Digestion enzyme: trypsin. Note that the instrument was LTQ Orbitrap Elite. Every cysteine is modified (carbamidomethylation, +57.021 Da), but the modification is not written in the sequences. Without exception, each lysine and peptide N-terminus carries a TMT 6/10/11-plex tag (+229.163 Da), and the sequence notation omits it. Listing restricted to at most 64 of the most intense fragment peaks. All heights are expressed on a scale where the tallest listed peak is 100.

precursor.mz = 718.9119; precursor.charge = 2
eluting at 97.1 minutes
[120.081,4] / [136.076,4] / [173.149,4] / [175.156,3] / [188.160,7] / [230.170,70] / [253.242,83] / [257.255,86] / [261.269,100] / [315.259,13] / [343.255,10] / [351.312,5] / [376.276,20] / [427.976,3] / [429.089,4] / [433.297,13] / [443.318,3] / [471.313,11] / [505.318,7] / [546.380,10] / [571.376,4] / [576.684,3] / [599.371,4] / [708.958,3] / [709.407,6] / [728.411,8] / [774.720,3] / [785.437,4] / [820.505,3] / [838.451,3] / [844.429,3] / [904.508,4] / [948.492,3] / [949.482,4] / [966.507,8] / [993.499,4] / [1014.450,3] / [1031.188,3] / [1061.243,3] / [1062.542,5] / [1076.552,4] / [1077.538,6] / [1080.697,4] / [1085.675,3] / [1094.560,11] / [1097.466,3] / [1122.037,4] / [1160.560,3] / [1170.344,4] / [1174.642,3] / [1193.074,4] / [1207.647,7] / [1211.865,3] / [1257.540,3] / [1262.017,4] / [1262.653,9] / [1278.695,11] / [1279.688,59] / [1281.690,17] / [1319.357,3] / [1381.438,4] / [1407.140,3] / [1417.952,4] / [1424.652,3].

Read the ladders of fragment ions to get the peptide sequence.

A neutral mass of 1435.809 Da follows from the precursor at m/z 718.9119 with charge 2+.

The y ladder begins at 19.018 (water plus a proton) and is read from the C-terminus:
y1 376.276: +357.258 = K(+229.16)
y2 505.318: +129.042 = E
y4 709.407: +204.089 = possibly F + G (order not shown)
y5 838.451: +129.044 = E
y6 966.507: +128.056 = Q
y7 1094.560: +128.053 = Q
From the last y ion to the whole peptide (MH+): 342.26 = L/I with the terminal +229.16

b series | from N-terminus | start H+ (1.007):
b1 343.255: +342.248 = L/I with the terminal +229.16
b2 471.313: +128.058 = Q
b3 599.371: +128.058 = Q
b4 728.411: +129.040 = E
b5 785.437: +57.026 = G
MH+ - H2O - last b ion: 633.37 = a stretch that the mass alone does not identify

Joining the ladders at b 785.437 and y 505.318: 147.07 = F

The matched peptide is LQQEGFEK, calculated mass 1435.808 Da. Caveat: nothing in these steps tells L from I.

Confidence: near certain
Fragment annotation: imm. F = 120.081 | whole tag = 230.170 | a1 = 315.259 | b1 = 343.255 | y1 = 376.276 | a2 = 443.318 | b2 = 471.313 | y2 = 505.318 | a3 = 571.376 | b3 = 599.371 | y4 = 709.407 | b4 = 728.411 | b5 = 785.437 | y5 = 838.451 | y6-H2O = 948.492 | y6-NH3 = 949.482 | y6 = 966.507 | y7-H2O = 1076.552 | y7-NH3 = 1077.538 | y7 = 1094.560